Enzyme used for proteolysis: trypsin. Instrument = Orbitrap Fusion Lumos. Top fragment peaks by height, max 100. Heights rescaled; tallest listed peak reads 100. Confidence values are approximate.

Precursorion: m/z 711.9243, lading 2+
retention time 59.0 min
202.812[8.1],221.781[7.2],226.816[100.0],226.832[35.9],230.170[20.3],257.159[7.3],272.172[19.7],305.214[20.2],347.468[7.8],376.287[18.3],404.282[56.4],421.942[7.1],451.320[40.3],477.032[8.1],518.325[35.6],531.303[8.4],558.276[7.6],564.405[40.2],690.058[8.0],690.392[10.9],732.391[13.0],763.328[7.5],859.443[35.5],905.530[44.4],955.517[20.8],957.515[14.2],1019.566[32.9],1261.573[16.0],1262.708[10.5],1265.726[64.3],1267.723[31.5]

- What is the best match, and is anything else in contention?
  #1 [TMTpro]-VNPEDLK[TMTpro] (prob. 90%)

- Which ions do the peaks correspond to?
  404.28 -> b_1+ | 905.53 -> y_5+ | 451.32 -> y_1+ | 564.41 -> y_2+ | 518.33 -> b_2+ | 859.44 -> b_5+ | 1019.57 -> y_6+ | 305.21 -> cleaved tag | 376.29 -> a_1+

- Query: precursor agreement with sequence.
  That is an error of -2.4 ppm, since the calculated m/z is 711.9260.

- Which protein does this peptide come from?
  Putative iron ABC transporter (futA, Q6MNZ8), residues 132 to 138.

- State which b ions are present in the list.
  b1, b2 and b5.

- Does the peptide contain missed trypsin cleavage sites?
  None were missed.